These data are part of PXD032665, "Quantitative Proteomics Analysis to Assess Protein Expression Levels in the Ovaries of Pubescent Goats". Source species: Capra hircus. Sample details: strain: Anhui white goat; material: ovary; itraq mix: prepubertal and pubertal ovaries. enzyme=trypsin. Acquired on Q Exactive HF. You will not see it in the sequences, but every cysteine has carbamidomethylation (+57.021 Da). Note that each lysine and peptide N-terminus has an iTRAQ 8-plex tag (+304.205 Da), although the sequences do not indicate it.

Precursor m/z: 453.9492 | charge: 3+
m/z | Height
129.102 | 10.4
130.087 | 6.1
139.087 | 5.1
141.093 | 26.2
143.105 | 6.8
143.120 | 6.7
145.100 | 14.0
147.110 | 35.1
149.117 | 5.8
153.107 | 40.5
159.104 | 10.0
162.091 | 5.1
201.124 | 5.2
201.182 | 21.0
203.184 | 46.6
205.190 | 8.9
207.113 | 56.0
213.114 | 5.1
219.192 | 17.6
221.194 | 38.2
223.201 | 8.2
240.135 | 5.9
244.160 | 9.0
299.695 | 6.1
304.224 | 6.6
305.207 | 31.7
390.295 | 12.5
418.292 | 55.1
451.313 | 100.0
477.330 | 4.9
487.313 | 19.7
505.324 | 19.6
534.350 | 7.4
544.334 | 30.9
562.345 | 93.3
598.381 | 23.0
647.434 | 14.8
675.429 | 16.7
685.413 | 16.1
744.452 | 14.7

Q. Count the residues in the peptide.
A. The peptide has 7 residues.

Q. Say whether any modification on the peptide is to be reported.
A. No, there is none to report.

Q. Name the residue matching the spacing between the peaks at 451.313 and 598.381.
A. It works out to 147.068, which fits phenylalanine (F) (residue mass 147.068).

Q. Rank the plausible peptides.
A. LSGLSFK
Confidence in the match: almost certain, 99%

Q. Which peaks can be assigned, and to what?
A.
internal LS	201.124
y2++	299.695
a1	390.295
b1	418.292
y1	451.313
a2	477.330
b2-H2O	487.313
b2	505.324
a3	534.350
b3-H2O	544.334
b3	562.345
y2	598.381
a4	647.434
b4	675.429
y3	685.413
b5-H2O	744.452